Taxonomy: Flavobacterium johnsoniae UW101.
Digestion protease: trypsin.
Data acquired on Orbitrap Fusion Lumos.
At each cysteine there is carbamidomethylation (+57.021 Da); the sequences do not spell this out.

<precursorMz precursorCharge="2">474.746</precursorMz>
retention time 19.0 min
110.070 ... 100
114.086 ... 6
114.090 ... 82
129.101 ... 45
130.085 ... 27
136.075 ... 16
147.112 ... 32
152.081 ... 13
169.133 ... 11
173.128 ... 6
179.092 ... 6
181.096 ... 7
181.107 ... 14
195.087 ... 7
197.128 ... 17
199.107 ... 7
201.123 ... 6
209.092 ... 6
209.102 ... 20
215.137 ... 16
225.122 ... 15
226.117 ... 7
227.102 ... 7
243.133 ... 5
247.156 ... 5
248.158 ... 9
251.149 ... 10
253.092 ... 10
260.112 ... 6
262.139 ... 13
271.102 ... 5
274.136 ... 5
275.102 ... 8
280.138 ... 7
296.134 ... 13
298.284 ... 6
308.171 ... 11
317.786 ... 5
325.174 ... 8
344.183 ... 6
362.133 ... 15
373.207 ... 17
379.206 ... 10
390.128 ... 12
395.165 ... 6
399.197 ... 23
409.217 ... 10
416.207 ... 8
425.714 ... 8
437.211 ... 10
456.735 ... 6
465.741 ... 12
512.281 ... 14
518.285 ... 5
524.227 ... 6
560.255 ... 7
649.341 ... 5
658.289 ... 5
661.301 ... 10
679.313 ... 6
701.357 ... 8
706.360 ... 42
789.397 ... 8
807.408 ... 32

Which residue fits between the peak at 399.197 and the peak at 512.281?
Difference 113.084, in line with leucine or isoleucine (L/I) (residue mass 113.084).

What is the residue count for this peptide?
8 amino acid residues.

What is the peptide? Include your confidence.
(ac)-VTGHLHDK - strong, 85%

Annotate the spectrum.
110.070: imm(H)
114.090: a1
129.101: y1-H2O
130.085: y1-NH3
147.112: y1
195.087: internal GH
215.137: a2
225.122: b2-H2O
243.133: b2
251.149: internal HL
253.092: internal HD
262.139: y2
296.134: internal TGH
308.171: internal GHL
325.174: y5²⁺
344.183: b6²⁺
399.197: y3
409.217: a4
437.211: b4
465.741: precursor-H2O²⁺
512.281: y4
649.341: y5
706.360: y6
789.397: y7-H2O
807.408: y7